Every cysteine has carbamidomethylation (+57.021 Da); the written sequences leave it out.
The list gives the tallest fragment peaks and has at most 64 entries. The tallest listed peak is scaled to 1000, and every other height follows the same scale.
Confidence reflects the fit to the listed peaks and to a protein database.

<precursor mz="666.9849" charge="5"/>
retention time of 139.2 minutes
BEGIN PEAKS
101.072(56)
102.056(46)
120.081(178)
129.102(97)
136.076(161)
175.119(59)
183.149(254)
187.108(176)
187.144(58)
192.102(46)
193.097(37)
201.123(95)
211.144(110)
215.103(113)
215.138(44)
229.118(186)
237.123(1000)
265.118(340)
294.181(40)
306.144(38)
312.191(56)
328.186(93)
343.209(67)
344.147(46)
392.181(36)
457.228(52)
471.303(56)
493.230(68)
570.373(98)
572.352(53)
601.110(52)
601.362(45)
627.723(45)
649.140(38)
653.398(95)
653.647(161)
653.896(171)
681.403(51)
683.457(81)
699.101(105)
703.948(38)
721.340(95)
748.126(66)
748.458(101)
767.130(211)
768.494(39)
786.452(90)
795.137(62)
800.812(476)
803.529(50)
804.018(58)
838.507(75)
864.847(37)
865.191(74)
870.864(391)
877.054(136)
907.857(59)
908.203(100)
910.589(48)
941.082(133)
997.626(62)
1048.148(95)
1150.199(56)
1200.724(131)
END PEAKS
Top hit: TYLDVEPITGFTLQFAKRLQVNILVKPAR
Confidence: 99%
Molecular formula: C155H252N40O41
Precursor mass error: +0.5 ppm
Protein match: Platelet glycoprotein 4 (Cd36, Q08857)
Taxon: Mus musculus
Observed mass: 3329.888 Da
Matched peaks: 101.072 (Q immonium), 102.056 (E immonium), 120.081 (F immonium), 136.076 (Y immonium), 175.119 (y1), 183.149 (int(PI-CO)), 187.108 (int(DV-CO)), 187.144 (int(IT-CO)), 201.123 (int(LD-CO)), 211.144 (int(PI)), 215.103 (int(DV)), 215.138 (int(IT)), 229.118 (int(LD)), 237.123 (a2), 265.118 (b2), 294.181 (int(PIT-H2O)), 306.144 (int(TGF)), 312.191 (int(PIT)), 328.186 (int(LDV)), 343.209 (y3), 344.147 (int(DVE)), 392.181 (int(YLD)), 457.228 (int(LDVE)), 471.303 (y4), 493.230 (b4), 570.373 (y5), 627.723 (y16^3), 683.457 (y6), 699.101 (y18^3), 703.948 (y12^2), 721.340 (b6), 748.126 (y19^3), 748.458 (y19^3 iso1), 767.130 (y20^3), 800.812 (y21^3), 838.507 (y22^3), 870.864 (y23^3), 877.054 (y15^2), 910.589 (y8), 941.082 (y16^2), 997.626 (y17^2), 1048.148 (y18^2), 1150.199 (y20^2), 1200.724 (y21^2)

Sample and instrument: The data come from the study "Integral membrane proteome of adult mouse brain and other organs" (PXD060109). The sample derives from Mus musculus. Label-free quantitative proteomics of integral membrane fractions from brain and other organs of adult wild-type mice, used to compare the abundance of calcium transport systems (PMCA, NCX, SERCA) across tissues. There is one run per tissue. Conditions of this sample: genotype: wild type; material: heart; extract: integral membrane fraction (carbonate-extracted); time: adult. Digestion: trypsin.